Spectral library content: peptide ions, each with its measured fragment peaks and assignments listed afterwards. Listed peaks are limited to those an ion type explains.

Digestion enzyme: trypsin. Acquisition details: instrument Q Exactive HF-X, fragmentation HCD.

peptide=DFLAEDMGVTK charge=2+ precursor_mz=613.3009
120.083 999 (Imm-F);
129.104 173 (y1-H2O);
147.115 185 (y1);
235.111 746 (a2);
248.164 188 (y2);
263.106 367 (b2);
779.372 145 (y7);
850.408 297 (y8);
963.497 146 (y9)
Certainty: 99%

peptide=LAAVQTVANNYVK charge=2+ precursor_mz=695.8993
101.073 325 (Imm-Q);
129.104 244 (y1-H2O);
130.088 168 (y1-NH3);
147.115 361 (y1);
157.136 231 (a2);
185.131 693 (b2);
256.169 999 (b3);
708.377 430 (y6);
908.496 604 (y8);
1019.530 327 (y9-NH3);
1036.557 460 (y9)
Certainty: 99%

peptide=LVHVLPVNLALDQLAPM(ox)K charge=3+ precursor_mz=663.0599
129.104 274 (y1-H2O);
147.115 369 (y1);
277.122 214 (y2-NH3);
327.207 236 (y3-CH4SO);
391.206 999 (y3);
436.777 298 (b8++);
449.293 211 (b4);
462.244 379 (y4);
493.320 265 (b9++);
528.841 151 (b10++);
562.378 377 (b5);
818.418 256 (y7);
872.547 589 (b8);
931.504 229 (y8)
Certainty: 99%

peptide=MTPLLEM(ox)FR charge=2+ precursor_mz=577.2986
120.083 380 (Imm-F);
175.122 302 (y1);
205.104 355 (a2);
233.099 226 (b2);
461.254 999 (y7++);
598.273 233 (y4);
647.359 237 (y5-CH4SO);
711.360 715 (y5);
824.445 315 (y6);
857.499 399 (y7-CH4SO);
921.498 411 (y7)
Certainty: 99%